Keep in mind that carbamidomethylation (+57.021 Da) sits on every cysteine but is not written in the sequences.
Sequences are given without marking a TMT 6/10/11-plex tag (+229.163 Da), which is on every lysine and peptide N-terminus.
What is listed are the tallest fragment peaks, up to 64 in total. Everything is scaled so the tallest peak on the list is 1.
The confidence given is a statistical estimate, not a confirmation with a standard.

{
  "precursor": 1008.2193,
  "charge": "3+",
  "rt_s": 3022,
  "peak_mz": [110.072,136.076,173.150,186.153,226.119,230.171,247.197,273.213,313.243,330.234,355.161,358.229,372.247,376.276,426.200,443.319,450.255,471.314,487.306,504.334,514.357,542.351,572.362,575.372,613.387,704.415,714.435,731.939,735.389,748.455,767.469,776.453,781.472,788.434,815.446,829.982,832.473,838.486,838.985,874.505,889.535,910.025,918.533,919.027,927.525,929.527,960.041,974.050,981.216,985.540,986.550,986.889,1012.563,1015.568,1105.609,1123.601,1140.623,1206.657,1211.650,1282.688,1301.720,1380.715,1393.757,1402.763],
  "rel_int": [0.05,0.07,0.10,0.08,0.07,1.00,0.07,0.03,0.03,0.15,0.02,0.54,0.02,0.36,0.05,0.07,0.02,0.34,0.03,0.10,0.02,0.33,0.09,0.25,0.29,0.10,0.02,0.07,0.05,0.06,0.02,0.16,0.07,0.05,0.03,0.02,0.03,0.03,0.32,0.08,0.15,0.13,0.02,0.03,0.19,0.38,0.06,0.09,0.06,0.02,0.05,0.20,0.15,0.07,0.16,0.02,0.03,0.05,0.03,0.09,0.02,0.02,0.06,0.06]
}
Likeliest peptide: QLAAYITDKVDAAQM(ox)PQEAQK
Chance of being right: 99%
Close rivals: n/a
Modifications: oxidation on M15; Elemental formula: C124[13C]12H223N30[15N]3O41S; Calculated mass: 3021.6414 Da; Precursor mass error: -1.7 ppm; Matched intensity: 82%; Bond coverage: 19 of 20; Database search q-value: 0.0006; Taxon: Mus musculus; Measured neutral mass: 3021.636 Da; Order not fixed by the main ion series: T7-D8
Labelled peaks: Imm-Y at 136.076 | int. PQ at 226.119 | whole tag at 230.171 | a1 at 330.234 | int. PQE at 355.161 | b1 at 358.229 | y1 at 376.276 | int. PQEA at 426.200 | a2 at 443.319 | b2 at 471.314 | y2-NH3 at 487.306 | y2 at 504.334 | a3 at 514.357 | b3 at 542.351 | int. DKV at 572.362 | y3 at 575.372 | b4 at 613.387 | y4 at 704.415 | b9++ at 731.939 | a5 at 748.455 | b5 at 776.453 | b10++ at 781.472 | y5-NH3 at 815.446 | b11-H2O++ at 829.982 | y5 at 832.473 | b11++ at 838.985 | b12++ at 874.505 | b6 at 889.535 | b13++ at 910.025 | y6 at 929.527 | b14++ at 974.050 | prec-CH4SO+++ at 986.889 | y7-CH4SO at 1012.563 | b8 at 1105.609 | y8-CH4SO at 1140.623 | y10-CH4SO at 1282.688

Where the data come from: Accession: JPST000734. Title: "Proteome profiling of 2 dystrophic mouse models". Taxonomy: Mus musculus. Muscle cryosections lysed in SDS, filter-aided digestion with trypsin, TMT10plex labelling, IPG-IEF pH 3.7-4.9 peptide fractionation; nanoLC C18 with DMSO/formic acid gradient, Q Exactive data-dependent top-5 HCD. Recorded for this sample: strain: C57BL/6 background; material: tibialis anterior muscle; health: mixed: healthy and Duchenne muscular dystrophy models; time: 80 weeks of age; multiplexed genotypes: wild type, mdx, mdx52 (3 mice each); fraction: IEF fraction 53. The digest was prepared with trypsin. Spectra were recorded on Q Exactive using HCD fragmentation.